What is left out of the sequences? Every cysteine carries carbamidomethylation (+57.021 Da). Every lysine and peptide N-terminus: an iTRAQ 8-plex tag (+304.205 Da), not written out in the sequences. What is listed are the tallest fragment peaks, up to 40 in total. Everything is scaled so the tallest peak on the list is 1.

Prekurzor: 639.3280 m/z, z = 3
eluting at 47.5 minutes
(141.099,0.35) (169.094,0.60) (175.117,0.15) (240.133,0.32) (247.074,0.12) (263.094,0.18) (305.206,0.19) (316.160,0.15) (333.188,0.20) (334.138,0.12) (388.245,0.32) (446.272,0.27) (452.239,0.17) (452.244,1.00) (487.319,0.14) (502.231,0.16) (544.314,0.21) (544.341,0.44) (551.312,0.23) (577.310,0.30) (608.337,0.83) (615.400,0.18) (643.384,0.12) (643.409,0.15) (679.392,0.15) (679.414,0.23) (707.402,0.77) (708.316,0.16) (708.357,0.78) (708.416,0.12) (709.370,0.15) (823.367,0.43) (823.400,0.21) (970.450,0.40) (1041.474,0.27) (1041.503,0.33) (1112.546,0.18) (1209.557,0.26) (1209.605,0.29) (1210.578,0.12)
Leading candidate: M[Oxidation]VGVPAAFDMMLTGR (99%)
Monoisotopic mass: 1914.9673 Da
Error: -2.6 ppm
Share of listed intensity explained: 62%
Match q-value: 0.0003
Protein match: enoyl-CoA hydratase (HADHA, A0ABI7XMS2)
Species: Felis catus
Neutral mass: 1914.962 Da
Fragment matches:
175.117  y1
240.133  internal PAA
247.074  internal DM
316.160  y3-NH3
333.188  y3
334.138  internal AFD
446.272  y4
452.244  b1
487.319  b2-CH4SO
544.341  b3-CH4SO
551.312  b2
577.310  y5
608.337  b3
643.409  b4-CH4SO
707.402  b4
708.357  y6
823.367  y7
970.450  y8
1041.474  y9
1209.557  y11

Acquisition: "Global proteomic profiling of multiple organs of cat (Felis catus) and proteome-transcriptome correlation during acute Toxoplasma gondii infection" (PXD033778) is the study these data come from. Organism: Felis catus. The proteins were cleaved with trypsin. Acquisition was done on TripleTOF 5600.